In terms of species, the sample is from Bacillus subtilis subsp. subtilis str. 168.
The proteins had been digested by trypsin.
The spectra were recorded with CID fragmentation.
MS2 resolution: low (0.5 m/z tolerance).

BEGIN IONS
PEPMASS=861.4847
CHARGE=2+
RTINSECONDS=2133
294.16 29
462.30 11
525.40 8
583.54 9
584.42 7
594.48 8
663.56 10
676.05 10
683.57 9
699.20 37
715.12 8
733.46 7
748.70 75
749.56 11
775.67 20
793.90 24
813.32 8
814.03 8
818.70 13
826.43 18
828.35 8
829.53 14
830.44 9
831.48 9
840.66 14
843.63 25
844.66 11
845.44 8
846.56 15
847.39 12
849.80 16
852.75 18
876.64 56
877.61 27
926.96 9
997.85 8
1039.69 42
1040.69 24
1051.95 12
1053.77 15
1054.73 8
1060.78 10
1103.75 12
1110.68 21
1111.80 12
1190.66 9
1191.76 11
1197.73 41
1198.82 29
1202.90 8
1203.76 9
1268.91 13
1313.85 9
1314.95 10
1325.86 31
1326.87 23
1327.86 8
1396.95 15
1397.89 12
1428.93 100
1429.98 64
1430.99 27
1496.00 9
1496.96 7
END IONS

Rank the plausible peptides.
LIVAGASAYPRTIDFK (prob. 0.99)

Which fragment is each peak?
294.16 -> y2, 525.40 -> b6, 594.48 -> b7-H2O, 663.56 -> y12^2+, 683.57 -> b8, 699.20 -> y13^2+, 715.12 -> b14^2+, 748.70 -> y14^2+, 846.56 -> b9, 852.75 -> precursor-H2O^2+, 876.64 -> y7, 877.61 -> y7 isotope, 1039.69 -> y8, 1040.69 -> y8 isotope, 1110.68 -> y9, 1111.80 -> y9 isotope, 1197.73 -> y10, 1198.82 -> y10 isotope, 1268.91 -> y11, 1313.85 -> b13, 1325.86 -> y12, 1326.87 -> y12 isotope, 1396.95 -> y13, 1397.89 -> y13 isotope, 1428.93 -> b14, 1429.98 -> b14 isotope, 1496.00 -> y14, 1496.96 -> y14 isotope

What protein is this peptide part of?
Serine hydroxymethyltransferase (glyA, P39148), residues 166 to 181.

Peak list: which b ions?
b6, b8, b9, b13 and b14.

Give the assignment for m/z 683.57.
m/z 683.57 is due to b8, that is, the first 8 residues (LIVAGASA), charge 1+.